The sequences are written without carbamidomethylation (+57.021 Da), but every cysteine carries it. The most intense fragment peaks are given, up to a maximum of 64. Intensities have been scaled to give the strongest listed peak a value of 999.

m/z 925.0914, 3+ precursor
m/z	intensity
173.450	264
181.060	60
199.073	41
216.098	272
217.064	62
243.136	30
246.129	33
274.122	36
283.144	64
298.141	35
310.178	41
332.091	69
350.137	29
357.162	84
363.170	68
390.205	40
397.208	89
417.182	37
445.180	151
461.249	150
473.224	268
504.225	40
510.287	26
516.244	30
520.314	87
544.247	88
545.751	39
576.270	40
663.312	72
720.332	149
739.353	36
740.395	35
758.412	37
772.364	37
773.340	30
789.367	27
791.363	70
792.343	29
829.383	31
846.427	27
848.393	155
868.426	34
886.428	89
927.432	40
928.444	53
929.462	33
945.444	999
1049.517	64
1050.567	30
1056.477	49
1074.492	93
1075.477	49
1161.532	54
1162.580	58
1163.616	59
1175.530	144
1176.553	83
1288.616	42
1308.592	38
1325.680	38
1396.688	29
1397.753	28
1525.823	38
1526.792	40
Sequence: MCDLVLGGGFGAFCLTEPGAGSDASAGR (90%)
Modifications: only the fixed ones; Calculated monoisotopic mass: 2772.2306 Da; Precursor mass error: +7.9 ppm; Explained intensity: 53%; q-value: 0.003; Protein: Acyl-CoA dehydrogenase family protein (PSR69_08545, A0AAX3M9F6); Location: 109-136; Species: Fusobacterium nucleatum; Residues whose order the peaks leave open: M1-G7, G8-C14, S25-R28
Fragment matches: 390.21 is y4 | 461.25 is y5 | 576.27 is y6 | 663.31 is y7 | 720.33 is y8 | 791.36 is y9 | 848.39 is y10 | 945.44 is y11 | 473.22 is y11^2 | 1074.49 is y12 | 1175.53 is y13 | 1288.62 is y14 | 789.37 is b7 | 927.43 is y11-H2O | 1056.48 is y12-H2O | 216.10 is internal-AGS | 246.13 is internal-CL-CO | 274.12 is internal-CL | 283.14 is internal-PGAG

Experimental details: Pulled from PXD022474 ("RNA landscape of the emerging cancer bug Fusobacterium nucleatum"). The sample was prepared from Fusobacterium nucleatum subsp. nucleatum ATCC 23726. Sample details: strain: ATCC 23726. Protease: trypsin. Instrument: Orbitrap Fusion, HCD.